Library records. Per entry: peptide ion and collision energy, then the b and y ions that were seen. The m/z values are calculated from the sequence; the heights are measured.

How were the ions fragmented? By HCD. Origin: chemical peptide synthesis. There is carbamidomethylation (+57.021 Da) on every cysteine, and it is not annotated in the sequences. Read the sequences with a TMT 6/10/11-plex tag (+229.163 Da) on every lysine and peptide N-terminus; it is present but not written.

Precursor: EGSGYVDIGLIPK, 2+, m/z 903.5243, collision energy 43
```text
359.213:26 [b1]
376.276:34 [y1]
416.234:11 [b2]
473.328:100 [y2]
503.266:12 [b3]
560.288:23 [b4]
586.413:4 [y3]
723.351:25 [b5]
756.518:1 [y5]
822.419:7 [b6]
937.446:32 [b7]
1050.531:4 [b8]
1107.552:9 [b9]
1220.636:2 [b10]
```

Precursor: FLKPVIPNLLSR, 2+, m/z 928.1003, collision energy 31
```text
175.119:16 [y1]
262.151:4 [y2]
375.235:3 [y3]
377.239:22 [b1]
488.319:2 [y4]
490.323:19 [b2]
578.897:14 [b6²⁺]
683.443:15 [y10²⁺]
684.444:9 [b8²⁺]
699.415:27 [y6]
739.985:24 [y11²⁺]
740.986:16 [b9²⁺]
797.528:16 [b10²⁺]
812.499:6 [y7]
841.044:9 [b11²⁺]
847.581:77 [b3]
911.567:4 [y8]
944.633:1 [b4]
1008.620:100 [y9]
1043.702:13 [b5]
1156.786:31 [b6]
1365.878:19 [y10]
1367.881:3 [b8]
1478.962:15 [y11]
1480.966:2 [b9]
1594.050:2 [b10]
1681.082:8 [b11]
```

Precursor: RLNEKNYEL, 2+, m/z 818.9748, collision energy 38
```text
386.271:61 [b1]
499.355:10 [b2]
550.353:28 [b5²⁺]
607.375:58 [b6²⁺]
613.398:13 [b3]
688.906:45 [b7²⁺]
742.441:55 [b4]
753.427:100 [b8²⁺]
895.509:27 [y5]
1024.551:9 [y6]
1138.594:14 [y7]
1251.678:19 [y8]
```

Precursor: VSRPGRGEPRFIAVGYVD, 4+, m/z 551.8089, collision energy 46
```text
134.045:100 [y1]
233.113:61 [y2]
286.690:30 [b3²⁺]
329.239:44 [b1]
356.875:7 [b8³⁺]
363.727:17 [b5²⁺]
389.226:10 [b9³⁺]
416.271:23 [b2]
441.260:55 [b10³⁺]
441.777:15 [b6²⁺]
490.283:30 [b11³⁺]
527.977:66 [b12³⁺]
534.809:76 [b8²⁺]
551.656:100 [b13³⁺]
572.372:20 [b3]
583.336:38 [b9²⁺]
584.679:42 [b14³⁺]
603.686:62 [b15³⁺]
791.462:17 [b12²⁺]
826.981:24 [b13²⁺]
876.515:50 [b14²⁺]
905.026:16 [b15²⁺]
```

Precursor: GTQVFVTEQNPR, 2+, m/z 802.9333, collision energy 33
```text
175.119:25 [y1]
272.172:82 [y2]
287.192:43 [b1]
386.215:17 [y3]
388.239:45 [b2]
514.273:82 [y4]
516.298:100 [b3]
615.366:95 [b4]
643.316:11 [y5]
744.363:45 [y6]
762.435:97 [b5]
843.432:30 [y7]
861.503:73 [b6]
962.551:16 [b7]
990.500:70 [y8]
1089.569:26 [y9]
1091.593:43 [b8]
1217.627:16 [y10]
1219.652:23 [b9]
1318.675:11 [y11]
1333.695:25 [b10]
```

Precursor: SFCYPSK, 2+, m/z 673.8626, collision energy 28
```text
317.202:35 [b1]
376.276:15 [y1]
463.308:8 [y2]
464.271:27 [b2]
560.361:100 [y3]
624.301:40 [b3]
723.424:34 [y4]
787.365:55 [b4]
883.455:24 [y5]
971.449:7 [b6]
1030.523:20 [y6]
```